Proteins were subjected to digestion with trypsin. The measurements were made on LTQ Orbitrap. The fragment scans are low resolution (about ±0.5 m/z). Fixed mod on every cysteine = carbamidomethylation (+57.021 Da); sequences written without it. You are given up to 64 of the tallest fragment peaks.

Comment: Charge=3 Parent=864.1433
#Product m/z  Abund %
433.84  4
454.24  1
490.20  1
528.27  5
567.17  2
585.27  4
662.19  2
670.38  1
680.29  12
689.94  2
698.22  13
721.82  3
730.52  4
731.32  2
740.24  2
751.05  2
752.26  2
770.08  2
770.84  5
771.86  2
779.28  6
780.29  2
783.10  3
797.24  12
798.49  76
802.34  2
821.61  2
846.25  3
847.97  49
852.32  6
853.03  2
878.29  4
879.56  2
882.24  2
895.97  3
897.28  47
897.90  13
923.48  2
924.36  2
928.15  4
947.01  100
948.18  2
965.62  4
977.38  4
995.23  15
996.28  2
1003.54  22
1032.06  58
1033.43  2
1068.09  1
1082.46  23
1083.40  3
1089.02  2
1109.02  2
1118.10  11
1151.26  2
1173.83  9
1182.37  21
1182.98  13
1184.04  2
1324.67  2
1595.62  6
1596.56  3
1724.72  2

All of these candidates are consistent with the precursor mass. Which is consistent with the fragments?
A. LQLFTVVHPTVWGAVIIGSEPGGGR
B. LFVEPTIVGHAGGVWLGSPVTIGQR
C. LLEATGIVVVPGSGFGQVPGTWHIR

Pick C, LLEATGIVVVPGSGFGQVPGTWHIR. Number of matched b and y ions: 5 for A, 4 for B and 19 for C.

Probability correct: 99%
Identified fragments: {"y18++": 947.01, "y15++": 798.49, "y20++": 1032.06, "y16++": 847.97, "y17++": 897.28, "y21++": 1082.46, "y19++": 1003.54, "y23++": 1182.37, "b10 or y19-NH3++": 995.23, "b7": 698.22, "b8": 797.24, "b7-H2O": 680.29, "y22++": 1118.10, "y23-H2O++ or y23-NH3++": 1173.83, "b8-H2O": 779.28, "y15": 1595.62, "b5": 528.27, "y8": 965.62, "b6": 585.27, "b10-H2O": 977.38, "y7++": 433.84, "b9-H2O": 878.29, "y15 isotope": 1596.56, "y22-H2O++": 1109.02, "b18": 1724.72, "b8-H2O isotope": 780.29}